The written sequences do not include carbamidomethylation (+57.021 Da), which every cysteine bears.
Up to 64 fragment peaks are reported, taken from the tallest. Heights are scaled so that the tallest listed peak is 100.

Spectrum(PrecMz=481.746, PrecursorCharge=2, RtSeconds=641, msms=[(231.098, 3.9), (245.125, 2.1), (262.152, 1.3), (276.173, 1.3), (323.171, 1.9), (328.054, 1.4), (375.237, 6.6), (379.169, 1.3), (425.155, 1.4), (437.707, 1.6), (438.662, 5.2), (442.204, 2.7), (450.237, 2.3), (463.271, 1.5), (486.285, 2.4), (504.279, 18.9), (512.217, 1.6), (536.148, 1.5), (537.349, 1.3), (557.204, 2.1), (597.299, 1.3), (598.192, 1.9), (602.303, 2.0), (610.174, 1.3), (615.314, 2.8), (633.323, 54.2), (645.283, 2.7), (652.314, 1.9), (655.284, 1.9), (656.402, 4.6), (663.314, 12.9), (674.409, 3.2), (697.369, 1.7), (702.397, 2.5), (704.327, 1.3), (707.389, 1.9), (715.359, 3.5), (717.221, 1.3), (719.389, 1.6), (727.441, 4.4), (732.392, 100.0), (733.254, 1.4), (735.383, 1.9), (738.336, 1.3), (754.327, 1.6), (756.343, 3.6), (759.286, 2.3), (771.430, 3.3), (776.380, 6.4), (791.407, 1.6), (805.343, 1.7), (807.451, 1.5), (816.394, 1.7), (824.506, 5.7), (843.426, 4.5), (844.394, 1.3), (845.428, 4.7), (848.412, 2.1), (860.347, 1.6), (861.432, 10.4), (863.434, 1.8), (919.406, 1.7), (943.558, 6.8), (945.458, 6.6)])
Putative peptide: TEVEELSR, very high, 99%
PTMs: none
Chemical formula: C39H67N11O17
Bond coverage: 6 of 7
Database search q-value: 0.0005
Precursor neutral mass: 961.477 Da
Peaks accounted for:
262.152  y2+
375.237  y3+
504.279  y4+
633.323  y5+
732.392  y6+
861.432  y7+
231.098  b2+
245.125  y2-NH3+
615.314  y5-H2O+
715.359  y6-NH3+
843.426  y7-H2O+

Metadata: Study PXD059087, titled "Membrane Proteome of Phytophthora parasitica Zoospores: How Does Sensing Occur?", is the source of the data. The origin of the sample is Phytophthora nicotianae. Conditions of this sample: material: zoospore flagella membrane fraction; time: zoospore stage; medium: V8 liquid medium, then 2% water agar for 7 days, zoospores released in water; extract: membrane-enriched (Mem-PER), SDS-PAGE gel band in-gel tryptic digest. Proteins were cut into peptides with trypsin. Acquisition was done on timsTOF Pro.